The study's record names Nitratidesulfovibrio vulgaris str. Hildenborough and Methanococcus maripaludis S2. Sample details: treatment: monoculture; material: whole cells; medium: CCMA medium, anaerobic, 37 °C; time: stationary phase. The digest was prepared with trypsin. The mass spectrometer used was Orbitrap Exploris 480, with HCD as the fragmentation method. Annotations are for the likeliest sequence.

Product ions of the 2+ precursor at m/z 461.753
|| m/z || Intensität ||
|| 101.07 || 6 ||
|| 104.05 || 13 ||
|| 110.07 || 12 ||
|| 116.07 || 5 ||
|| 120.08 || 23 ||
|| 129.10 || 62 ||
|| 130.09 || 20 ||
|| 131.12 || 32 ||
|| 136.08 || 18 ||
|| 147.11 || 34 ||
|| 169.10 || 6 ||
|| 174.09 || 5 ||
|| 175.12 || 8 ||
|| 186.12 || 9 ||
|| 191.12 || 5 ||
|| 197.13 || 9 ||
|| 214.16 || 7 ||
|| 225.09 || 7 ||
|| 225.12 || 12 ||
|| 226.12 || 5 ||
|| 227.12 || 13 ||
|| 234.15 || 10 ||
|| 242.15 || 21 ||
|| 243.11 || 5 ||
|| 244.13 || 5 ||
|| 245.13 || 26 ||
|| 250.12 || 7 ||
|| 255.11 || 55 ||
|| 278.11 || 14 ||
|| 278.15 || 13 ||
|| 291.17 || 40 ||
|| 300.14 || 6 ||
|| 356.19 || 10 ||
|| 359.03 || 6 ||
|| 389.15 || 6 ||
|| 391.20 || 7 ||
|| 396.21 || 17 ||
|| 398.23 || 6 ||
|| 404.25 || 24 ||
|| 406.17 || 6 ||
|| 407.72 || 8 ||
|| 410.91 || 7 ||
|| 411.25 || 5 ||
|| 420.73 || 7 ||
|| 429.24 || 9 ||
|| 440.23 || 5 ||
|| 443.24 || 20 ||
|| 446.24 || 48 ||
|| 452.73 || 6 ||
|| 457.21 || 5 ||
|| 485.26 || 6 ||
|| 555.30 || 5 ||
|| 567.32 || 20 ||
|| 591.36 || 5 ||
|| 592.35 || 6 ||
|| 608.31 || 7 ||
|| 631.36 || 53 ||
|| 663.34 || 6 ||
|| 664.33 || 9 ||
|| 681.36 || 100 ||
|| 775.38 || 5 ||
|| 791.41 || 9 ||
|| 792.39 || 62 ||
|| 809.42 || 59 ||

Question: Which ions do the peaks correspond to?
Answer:
147.11: y1
234.15: y2
291.17: y3
404.25: y4
567.32: y5
681.36: y6
809.42: y7
242.15: b2
129.10: y1-H2O
130.09: y1-NH3
663.34: y6-H2O
664.33: y6-NH3
791.41: y7-H2O
792.39: y7-NH3
396.21: y7-H2O^2+
225.12: b2-NH3
214.16: a2
243.11: QN internal
250.12: NY-CO internal
278.11: NY internal
391.20: NYI internal
406.17: QNY internal
101.07: Imm-Q
136.08: Imm-Y

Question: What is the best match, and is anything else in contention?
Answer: IQNYIGSK
Confidence: 0.99
Other possibilities: n/a